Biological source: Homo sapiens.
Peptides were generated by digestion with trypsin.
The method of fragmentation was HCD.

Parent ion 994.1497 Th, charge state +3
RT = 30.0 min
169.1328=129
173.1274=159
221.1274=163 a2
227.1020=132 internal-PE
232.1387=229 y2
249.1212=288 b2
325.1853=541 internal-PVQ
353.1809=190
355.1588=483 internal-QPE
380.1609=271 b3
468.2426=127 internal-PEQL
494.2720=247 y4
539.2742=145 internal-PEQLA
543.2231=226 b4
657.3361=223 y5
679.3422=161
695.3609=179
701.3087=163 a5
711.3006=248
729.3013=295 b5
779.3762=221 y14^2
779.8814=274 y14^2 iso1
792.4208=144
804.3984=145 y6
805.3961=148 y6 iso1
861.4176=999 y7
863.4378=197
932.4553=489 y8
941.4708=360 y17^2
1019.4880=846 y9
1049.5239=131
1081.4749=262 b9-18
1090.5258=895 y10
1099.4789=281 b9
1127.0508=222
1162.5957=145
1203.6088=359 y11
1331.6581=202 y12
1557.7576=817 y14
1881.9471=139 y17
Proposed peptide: TFMYWPSSVPVQPEQLASAGFYYVGR, probability 0.99
PTMs: none
Chemical formula: C141H198N32O38S
Calculated mass: 2979.4266 Da
Precursor error: +0.2 ppm
Protein match: Baculoviral IAP repeat-containing protein 2 (BIRC2, Q13490)
Organism: Homo sapiens